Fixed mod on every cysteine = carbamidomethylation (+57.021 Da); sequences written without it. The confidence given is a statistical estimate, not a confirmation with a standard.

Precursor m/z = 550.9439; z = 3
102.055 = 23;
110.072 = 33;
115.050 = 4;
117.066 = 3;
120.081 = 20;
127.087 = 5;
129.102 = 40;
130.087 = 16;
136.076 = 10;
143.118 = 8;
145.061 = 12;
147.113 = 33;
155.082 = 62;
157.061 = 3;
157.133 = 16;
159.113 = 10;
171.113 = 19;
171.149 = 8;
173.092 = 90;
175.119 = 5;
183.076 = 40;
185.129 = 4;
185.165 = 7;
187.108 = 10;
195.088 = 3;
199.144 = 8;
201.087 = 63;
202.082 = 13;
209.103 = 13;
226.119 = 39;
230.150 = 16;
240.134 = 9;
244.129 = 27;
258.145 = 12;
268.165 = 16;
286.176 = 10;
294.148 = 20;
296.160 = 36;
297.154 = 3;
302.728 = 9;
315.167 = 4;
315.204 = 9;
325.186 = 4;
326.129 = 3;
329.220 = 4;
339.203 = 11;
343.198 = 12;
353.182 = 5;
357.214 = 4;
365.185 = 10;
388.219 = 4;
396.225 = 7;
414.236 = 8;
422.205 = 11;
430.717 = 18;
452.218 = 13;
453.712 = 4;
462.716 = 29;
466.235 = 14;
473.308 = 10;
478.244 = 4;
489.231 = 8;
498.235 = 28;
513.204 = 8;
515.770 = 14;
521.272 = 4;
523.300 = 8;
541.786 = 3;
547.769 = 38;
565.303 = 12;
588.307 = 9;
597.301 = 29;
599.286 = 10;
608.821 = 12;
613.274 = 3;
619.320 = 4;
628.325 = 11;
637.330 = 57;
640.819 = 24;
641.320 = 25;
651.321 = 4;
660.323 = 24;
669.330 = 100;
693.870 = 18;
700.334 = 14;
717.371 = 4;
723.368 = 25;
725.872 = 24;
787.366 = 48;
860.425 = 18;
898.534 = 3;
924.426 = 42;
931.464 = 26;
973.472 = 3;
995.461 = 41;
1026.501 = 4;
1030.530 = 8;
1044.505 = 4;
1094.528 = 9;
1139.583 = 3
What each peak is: 147.113 -> y1, 294.148 -> y2, 365.185 -> y3, 452.218 -> y4, 599.286 -> y5, 700.334 -> y6, 787.366 -> y7, 924.426 -> y8, 462.716 -> y8++, 995.461 -> y9, 498.235 -> y9++, 1094.528 -> y10, 547.769 -> y10++, 597.301 -> y11++, 640.819 -> y12++, 669.330 -> y13++, 725.872 -> y14++, 201.087 -> b2, 129.102 -> y1-H2O, 130.087 -> y1-NH3, 230.150 -> y2-CH4SO, 388.219 -> y4-CH4SO, 723.368 -> y7-CH4SO, 860.425 -> y8-CH4SO, 430.717 -> y8-CH4SO++, 453.712 -> y8-H2O++, 931.464 -> y9-CH4SO, 466.235 -> y9-CH4SO++, 489.231 -> y9-H2O++, 1030.530 -> y10-CH4SO, 515.770 -> y10-CH4SO++, 565.303 -> y11-CH4SO++, 608.821 -> y12-CH4SO++, 637.330 -> y13-CH4SO++, 660.323 -> y13-H2O++, 693.870 -> y14-CH4SO++, 183.076 -> b2-H2O, 296.160 -> b3-H2O, 353.182 -> b4-H2O, 102.055 -> a1, 173.092 -> a2, 286.176 -> a3, 117.066 -> int. GS-CO, 143.118 -> int. LG-CO, 145.061 -> int. GS, 157.133 -> int. AL-CO, 159.113 -> int. SV-CO, 171.113 -> int. LG, 171.149 -> int. VV-CO, 185.129 -> int. AL, 187.108 -> int. SV, 199.144 -> int. VV, 209.103 -> int. AH, 226.119 -> int. GSV-H2O, 240.134 -> int. LGS-H2O, 244.129 -> int. GSV, 258.145 -> int. LGS, 343.198 -> int. GSVV, 357.214 -> int. LGSV, 110.072 -> imm. H, 120.081 -> imm. F, 641.320 -> y12++ isotope
Leading candidate: EALGSVVAHSTFSAM(+15.99)K - 99%
Precursor error: +0.9 ppm | From protein: Sulfotransferase 2B1 (SULT2B1, O00204) | Species: Homo sapiens | Neutral mass: 1649.810 Da | Order taken from the database: E1-A2

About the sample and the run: Source organism: Homo sapiens. Experimental condition: material: saliva; clinical group: healthy; fraction: 4. Digest: trypsin. The technique used to fragment the peptides was HCD.